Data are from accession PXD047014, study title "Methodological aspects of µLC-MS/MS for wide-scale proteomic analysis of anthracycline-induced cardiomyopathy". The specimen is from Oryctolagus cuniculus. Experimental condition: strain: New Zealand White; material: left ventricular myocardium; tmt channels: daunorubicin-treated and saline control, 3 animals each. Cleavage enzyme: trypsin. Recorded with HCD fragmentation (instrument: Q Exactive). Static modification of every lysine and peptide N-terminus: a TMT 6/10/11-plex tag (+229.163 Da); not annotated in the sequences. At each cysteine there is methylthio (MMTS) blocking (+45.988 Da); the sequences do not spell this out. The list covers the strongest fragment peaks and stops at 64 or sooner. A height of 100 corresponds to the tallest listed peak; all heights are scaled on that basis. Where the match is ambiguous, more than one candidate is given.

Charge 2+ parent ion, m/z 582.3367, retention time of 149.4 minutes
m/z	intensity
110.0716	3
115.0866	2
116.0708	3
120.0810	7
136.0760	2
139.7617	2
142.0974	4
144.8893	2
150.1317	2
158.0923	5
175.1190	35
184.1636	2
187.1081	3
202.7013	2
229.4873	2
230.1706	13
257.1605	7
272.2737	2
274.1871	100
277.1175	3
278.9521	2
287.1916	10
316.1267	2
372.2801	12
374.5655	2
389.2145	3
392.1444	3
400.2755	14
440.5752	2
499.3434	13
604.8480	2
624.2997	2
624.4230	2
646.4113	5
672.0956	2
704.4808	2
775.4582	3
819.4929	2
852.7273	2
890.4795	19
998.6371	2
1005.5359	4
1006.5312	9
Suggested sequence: GIVFEDVR 0.99
Modifications: only the fixed ones
Monoisotopic mass: 1162.6549 Da
Precursor error: +3.4 ppm
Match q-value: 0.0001
Species: Oryctolagus cuniculus
Observed mass: 1162.659 Da
Annotation:
175.1190	y1+
274.1871	y2+
389.2145	y3+
287.1916	b1+
400.2755	b2+
499.3434	b3+
646.4113	b4+
775.4582	b5+
890.4795	b6+
158.0923	y1-NH3+
257.1605	y2-NH3+
372.2801	a2+
277.1175	internal FE
392.1444	internal FED
120.0810	imm(F)
230.1706	intact tag